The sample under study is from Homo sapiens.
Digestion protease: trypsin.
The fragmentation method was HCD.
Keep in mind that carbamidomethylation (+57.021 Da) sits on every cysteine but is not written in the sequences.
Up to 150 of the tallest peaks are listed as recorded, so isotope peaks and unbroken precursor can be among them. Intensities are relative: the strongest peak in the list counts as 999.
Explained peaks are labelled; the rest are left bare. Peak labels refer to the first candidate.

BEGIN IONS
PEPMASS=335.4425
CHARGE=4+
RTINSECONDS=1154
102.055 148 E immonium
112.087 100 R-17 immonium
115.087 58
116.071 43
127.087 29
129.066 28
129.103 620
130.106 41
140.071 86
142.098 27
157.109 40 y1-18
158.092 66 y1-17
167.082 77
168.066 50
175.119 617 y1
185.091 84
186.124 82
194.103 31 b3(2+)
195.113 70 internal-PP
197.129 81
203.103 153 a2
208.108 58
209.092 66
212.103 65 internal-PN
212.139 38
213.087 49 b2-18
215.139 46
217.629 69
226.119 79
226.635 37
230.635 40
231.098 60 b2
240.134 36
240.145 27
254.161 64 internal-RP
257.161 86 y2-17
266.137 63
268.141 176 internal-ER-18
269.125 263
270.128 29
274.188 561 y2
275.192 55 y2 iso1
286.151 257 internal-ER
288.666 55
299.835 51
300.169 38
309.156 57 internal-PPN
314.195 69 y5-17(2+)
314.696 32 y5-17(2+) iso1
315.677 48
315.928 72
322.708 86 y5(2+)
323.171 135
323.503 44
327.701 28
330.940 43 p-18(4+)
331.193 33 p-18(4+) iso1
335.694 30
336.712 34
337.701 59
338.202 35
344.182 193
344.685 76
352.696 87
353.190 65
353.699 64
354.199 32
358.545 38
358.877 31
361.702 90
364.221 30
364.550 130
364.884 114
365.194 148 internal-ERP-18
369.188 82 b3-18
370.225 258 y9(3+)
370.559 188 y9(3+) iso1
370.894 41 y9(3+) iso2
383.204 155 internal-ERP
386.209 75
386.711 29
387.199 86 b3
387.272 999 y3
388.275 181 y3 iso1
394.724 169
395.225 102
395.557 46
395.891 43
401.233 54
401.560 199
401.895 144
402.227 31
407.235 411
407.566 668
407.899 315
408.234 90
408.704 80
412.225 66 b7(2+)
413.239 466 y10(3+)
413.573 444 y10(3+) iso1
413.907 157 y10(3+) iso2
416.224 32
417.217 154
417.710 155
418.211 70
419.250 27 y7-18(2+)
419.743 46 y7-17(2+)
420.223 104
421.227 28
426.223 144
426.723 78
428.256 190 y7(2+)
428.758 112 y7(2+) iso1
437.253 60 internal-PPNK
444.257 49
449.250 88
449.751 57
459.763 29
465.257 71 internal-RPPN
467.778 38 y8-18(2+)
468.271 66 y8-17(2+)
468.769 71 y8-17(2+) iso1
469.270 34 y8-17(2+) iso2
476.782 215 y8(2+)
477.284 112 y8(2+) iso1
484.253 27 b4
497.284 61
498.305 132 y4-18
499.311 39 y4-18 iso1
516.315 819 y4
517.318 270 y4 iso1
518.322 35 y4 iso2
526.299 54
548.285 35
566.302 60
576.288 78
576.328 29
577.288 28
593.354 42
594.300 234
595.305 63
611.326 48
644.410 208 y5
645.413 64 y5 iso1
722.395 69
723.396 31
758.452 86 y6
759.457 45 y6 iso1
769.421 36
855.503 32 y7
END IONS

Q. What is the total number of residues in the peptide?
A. 11 residues long.

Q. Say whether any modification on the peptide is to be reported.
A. Nope.

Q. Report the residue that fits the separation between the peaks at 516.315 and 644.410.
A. The gap comes to 128.095. The residue that fits is lysine (K), residue mass 128.095.

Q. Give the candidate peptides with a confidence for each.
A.
  TERPPNKEIVR (secure)

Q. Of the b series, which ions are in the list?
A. b2, b3, b4 and b7.